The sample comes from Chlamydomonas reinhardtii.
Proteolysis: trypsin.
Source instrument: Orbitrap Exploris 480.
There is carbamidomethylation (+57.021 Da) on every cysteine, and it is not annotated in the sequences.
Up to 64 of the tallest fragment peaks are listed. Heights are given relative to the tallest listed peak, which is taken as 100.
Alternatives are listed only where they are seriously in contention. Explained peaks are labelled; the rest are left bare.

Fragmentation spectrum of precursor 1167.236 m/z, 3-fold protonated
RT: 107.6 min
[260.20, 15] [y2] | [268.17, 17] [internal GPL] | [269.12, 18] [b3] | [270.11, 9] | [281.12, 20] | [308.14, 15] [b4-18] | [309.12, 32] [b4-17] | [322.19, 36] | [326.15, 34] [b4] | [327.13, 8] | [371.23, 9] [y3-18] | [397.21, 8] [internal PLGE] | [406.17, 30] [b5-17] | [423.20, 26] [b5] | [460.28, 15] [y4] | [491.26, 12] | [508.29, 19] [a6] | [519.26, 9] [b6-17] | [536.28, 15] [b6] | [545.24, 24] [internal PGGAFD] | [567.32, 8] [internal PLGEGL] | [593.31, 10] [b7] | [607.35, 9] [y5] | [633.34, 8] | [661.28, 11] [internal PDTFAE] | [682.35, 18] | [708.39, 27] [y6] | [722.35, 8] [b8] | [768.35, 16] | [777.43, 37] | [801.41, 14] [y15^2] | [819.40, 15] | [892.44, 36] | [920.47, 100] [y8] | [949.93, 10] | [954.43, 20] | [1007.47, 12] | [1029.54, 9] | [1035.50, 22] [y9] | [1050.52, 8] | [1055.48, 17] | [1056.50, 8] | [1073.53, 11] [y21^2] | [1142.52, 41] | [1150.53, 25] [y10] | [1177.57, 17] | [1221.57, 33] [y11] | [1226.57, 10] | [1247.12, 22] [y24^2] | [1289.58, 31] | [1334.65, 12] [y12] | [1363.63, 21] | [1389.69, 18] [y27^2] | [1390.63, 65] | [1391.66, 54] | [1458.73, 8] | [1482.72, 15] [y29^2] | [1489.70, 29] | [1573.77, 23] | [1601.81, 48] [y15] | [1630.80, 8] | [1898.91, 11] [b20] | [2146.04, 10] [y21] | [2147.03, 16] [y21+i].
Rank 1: [+26.0157]-ANGGPLGEGLDPLHPGGAFDPLGLADDPDTFAELK
Conf.: more likely than not, 80%